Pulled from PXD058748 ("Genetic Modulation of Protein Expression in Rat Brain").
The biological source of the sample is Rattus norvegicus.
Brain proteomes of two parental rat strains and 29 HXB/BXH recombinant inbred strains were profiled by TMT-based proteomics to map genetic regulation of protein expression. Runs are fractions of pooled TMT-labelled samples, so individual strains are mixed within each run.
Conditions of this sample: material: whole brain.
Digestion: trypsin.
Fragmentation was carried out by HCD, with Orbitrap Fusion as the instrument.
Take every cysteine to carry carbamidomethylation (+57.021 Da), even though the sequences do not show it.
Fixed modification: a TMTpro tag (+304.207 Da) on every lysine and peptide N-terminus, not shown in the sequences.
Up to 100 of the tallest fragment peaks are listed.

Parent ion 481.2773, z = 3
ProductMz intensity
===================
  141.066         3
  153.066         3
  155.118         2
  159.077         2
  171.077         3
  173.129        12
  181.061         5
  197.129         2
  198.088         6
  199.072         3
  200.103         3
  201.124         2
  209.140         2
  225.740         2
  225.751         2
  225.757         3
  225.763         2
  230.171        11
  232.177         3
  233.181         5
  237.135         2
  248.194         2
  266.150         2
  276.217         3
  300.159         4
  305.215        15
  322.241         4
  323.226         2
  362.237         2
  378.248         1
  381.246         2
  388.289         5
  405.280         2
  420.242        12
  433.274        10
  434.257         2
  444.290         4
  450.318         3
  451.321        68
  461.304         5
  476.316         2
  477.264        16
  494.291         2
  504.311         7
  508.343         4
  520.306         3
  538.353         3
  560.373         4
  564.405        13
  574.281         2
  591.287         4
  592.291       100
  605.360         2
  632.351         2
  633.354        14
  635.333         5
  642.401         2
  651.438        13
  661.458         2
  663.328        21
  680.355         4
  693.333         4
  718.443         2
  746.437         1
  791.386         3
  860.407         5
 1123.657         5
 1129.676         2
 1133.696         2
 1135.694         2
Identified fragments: 451.321 y1; 564.405 y2; 651.438 y3; 420.242 b1; 477.264 b2; 592.291 b3; 663.328 b4; 791.386 b5; 381.246 y4-H2O^2+; 574.281 b3-H2O; 860.407 b6-H2O; 635.333 a4; 173.129 SL-CO internal; 200.103 AQ internal; 201.124 SL internal; 305.215 whole tag
Candidate: DGDAQSLK
Estimated probability: 99%
Elemental formula: C49[13C]14H106N12[15N]4O21
Calculated mass: 1440.8070 Da
Error: +2.2 ppm
Matched intensity: 61%
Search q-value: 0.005
Protein match: Ubiquitin carboxyl-terminal hydrolase 15 (Usp15, Q9R085)
Position in protein: 73-80
Organism: Rattus norvegicus